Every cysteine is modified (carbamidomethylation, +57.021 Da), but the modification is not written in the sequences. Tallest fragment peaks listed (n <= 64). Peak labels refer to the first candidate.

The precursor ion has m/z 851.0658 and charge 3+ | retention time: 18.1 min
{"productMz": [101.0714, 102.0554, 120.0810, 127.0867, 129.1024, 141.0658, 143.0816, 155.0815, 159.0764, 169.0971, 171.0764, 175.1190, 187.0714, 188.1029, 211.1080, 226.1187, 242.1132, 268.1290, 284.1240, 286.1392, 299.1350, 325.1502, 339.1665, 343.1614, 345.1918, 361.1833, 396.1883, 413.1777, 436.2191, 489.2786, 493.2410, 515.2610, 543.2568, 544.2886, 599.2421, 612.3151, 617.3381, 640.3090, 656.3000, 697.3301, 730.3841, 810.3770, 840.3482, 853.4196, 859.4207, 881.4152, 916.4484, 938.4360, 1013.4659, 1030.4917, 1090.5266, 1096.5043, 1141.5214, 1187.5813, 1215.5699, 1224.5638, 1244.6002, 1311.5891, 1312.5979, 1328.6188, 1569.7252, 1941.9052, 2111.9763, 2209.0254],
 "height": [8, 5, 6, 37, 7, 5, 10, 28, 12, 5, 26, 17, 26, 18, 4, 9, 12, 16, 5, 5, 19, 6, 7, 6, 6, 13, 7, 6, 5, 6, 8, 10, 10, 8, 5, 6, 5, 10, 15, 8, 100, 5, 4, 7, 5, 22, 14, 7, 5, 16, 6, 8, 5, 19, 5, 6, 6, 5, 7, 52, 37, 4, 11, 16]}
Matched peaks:
101.0714  Imm-Q
102.0554  Imm-E
120.0810  Imm-F
127.0867  int GP-CO
143.0816  int P(+15.99)G-CO
155.0815  int GP
159.0764  a2
169.0971  int PA
171.0764  int P(+15.99)G
175.1190  y1
187.0714  b2
211.1080  int PP(+15.99)
226.1187  int GPA
242.1132  int P(+15.99)GA
268.1290  b3-H2O
286.1392  b3
299.1350  int P(+15.99)GQ
325.1502  b4-H2O
339.1665  int P(+15.99)GPA
343.1614  b4
361.1833  y3
396.1883  int P(+15.99)GPAG
413.1777  int P(+15.99)GQN
436.2191  int PP(+15.99)GPA
489.2786  y4
493.2410  int PP(+15.99)GPAG
543.2568  int P(+15.99)GPAGF
599.2421  int P(+15.99)GQNGE
617.3381  y6
656.3000  y13-NH3^2
730.3841  y7
859.4207  y8
916.4484  y9
1013.4659  y10-NH3
1030.4917  y10
1096.5043  y23-NH3^2
1141.5214  y11-NH3
1215.5699  y12
1311.5891  y13-NH3
1312.5979  y13-NH3 13C
1328.6188  y13
1569.7252  y16
1941.9052  y20
2111.9763  y22
2209.0254  y23
Top hit: GEVGPP(+15.99)GPAGFP(+15.99)GAP(+15.99)GQNGEP(+15.99)GAKGER - 70%
Neutral mass: 2550.176 Da

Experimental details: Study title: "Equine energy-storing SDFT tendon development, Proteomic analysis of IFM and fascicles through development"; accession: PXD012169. The sample comes from Equus caballus. Sample details: material: superficial digital flexor tendon interfascicular matrix; time: 1-2 years. Proteins were digested with trypsin. Instrument | Q Exactive.